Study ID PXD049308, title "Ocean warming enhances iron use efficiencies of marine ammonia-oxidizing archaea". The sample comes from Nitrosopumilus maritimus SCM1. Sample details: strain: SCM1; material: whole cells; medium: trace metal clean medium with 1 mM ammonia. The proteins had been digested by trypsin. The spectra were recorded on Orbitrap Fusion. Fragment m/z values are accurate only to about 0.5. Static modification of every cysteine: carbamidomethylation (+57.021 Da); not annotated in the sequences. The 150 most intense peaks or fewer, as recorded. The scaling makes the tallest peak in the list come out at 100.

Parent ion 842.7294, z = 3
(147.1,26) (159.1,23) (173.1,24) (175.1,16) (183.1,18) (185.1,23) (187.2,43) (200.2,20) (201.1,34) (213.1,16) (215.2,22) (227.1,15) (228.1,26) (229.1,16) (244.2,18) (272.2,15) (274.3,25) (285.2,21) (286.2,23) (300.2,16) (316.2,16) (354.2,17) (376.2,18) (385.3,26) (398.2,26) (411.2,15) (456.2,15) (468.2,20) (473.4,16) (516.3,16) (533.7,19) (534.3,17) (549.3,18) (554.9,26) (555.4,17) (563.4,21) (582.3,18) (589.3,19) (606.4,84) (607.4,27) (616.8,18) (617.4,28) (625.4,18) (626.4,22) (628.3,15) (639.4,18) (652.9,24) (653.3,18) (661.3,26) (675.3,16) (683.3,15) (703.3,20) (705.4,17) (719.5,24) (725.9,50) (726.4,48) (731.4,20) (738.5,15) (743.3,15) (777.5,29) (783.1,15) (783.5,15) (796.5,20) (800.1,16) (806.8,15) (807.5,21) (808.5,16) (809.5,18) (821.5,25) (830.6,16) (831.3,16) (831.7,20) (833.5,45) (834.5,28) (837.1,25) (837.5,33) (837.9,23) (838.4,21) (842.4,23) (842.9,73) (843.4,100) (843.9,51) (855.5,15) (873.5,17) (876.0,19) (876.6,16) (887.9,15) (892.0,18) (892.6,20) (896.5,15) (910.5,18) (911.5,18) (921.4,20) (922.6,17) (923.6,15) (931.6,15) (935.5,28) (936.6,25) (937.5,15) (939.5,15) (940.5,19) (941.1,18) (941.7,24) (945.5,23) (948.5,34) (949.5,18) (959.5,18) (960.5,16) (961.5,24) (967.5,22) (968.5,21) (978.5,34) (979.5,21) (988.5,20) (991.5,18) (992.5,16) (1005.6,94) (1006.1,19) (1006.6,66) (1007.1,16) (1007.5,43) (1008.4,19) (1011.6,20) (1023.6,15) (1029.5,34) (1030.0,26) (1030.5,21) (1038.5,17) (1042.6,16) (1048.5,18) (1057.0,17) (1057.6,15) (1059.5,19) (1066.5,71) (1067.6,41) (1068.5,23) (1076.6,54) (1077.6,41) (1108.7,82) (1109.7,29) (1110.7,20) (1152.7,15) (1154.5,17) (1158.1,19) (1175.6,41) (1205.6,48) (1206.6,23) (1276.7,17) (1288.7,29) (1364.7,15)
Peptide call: SIETHHTEMPSAEAGDNIGFNLR (confident, 99%)
Chemical formula: C106H164N32O38S | Monoisotopic mass: 2525.1605 Da | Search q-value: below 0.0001 | Protein: Elongation factor 1-alpha (tuf, A9A3J8) | Location: 277-299 | Taxon: Nitrosopumilus maritimus | Precursor neutral mass: 2525.166 Da | Residues whose order the peaks leave open: S1-I2, E3-H6, T7-E8, F20-L22
Identified fragments: y9 = 1005.6, y5 = 606.4, b9 = 1066.5, y10 = 1076.6, b13++ = 725.9, y11 = 1205.6, y7 = 833.5, b9 M+1 = 1067.6, y10 M+1 = 1077.6, b2 = 201.1, y8 = 948.5, y7 M+1 = 834.5, b8 = 935.5, y5 M+1 = 607.4, y3-NH3 = 385.3, b12++ = 661.3, y6 = 719.5, y11 M+1 = 1206.6, y15++ = 796.5, y9-NH3 = 988.5, y10-NH3 = 1059.5, y5-NH3 = 589.3, y17++ = 911.5, b2-H2O = 183.1, y8 M+1 = 949.5, b10++ = 582.3, y19++ or b9-H2O = 1048.5, y4 = 549.3, b6 = 705.4, y12 = 1276.7, y1 = 175.1